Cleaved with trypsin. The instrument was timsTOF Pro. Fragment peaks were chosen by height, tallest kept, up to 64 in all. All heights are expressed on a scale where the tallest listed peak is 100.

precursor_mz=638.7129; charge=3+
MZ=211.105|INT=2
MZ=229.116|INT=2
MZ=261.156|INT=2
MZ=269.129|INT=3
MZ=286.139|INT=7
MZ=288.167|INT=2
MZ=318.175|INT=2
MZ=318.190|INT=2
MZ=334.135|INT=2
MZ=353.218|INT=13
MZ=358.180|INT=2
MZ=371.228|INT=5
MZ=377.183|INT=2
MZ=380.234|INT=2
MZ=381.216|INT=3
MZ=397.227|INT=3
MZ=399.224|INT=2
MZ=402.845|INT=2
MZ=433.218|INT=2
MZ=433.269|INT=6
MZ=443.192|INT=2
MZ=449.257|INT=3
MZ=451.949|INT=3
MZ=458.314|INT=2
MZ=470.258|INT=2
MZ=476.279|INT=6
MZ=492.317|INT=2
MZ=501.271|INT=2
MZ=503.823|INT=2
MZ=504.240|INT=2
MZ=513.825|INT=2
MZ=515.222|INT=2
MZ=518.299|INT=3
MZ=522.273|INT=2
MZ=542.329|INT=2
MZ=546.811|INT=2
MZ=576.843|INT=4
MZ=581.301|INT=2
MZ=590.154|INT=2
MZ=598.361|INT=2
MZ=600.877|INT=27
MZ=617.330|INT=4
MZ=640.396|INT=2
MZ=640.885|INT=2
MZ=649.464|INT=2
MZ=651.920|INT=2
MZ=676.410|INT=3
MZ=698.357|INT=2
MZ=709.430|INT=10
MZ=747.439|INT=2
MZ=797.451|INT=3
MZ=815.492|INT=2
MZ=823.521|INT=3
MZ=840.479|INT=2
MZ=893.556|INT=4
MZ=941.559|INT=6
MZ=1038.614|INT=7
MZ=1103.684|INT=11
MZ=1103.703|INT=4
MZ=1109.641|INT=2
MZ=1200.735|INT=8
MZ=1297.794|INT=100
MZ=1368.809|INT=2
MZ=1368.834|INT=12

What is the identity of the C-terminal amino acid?
That is lysine (K).

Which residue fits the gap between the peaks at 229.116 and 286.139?
The observed gap, 57.023, agrees with the residue mass of glycine (G), 57.021.

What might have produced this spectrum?
1) LDGLFAPPPLAIAHQLIK, 99%

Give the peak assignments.
b2-18 211.105; b2 229.116; b3 286.139; a4 371.228; b4-18 381.216; b4 399.224; internal-PPLAI 492.317; y9^2+ 503.823; y11^2+ 600.877; b6 617.330; y12-17^2+ 640.885; y13-17^2+ 676.410; y6 709.430; y8 893.556; y10 1103.684; y11 1200.735; y12 1297.794; y13 1368.834